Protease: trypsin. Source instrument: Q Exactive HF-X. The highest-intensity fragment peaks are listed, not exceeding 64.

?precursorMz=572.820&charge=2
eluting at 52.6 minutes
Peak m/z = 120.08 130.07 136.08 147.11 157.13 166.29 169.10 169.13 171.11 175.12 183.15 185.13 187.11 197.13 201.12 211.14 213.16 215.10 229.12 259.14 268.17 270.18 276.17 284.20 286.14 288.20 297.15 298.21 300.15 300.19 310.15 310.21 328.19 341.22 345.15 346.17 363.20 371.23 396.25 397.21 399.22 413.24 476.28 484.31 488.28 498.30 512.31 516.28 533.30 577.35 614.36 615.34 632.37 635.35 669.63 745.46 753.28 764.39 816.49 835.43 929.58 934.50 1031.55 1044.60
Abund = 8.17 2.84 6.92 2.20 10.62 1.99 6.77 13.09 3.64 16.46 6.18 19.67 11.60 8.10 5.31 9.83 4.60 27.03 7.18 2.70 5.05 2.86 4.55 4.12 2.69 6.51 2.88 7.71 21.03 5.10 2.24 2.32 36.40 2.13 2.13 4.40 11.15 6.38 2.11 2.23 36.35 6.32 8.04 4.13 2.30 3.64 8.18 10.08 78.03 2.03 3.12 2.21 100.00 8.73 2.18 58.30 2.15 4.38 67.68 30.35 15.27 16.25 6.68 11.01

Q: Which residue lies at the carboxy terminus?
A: The residue is arginine (R).

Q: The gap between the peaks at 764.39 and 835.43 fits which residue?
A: The difference is 71.04, which corresponds to alanine (A), residue mass 71.04.

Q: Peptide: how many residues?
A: A total of 10 residues.

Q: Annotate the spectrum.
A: y1 at 175.12, y2 at 288.20, y4 at 488.28, y5 at 635.35, y6 at 764.39, y7 at 835.43, y8 at 934.50, y9 at 1031.55, y9^2 at 516.28, b2 at 211.14, b3 at 310.21, a2 at 183.15, immonium F at 120.08

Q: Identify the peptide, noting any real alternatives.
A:
1. LPVAEFAELR | 99%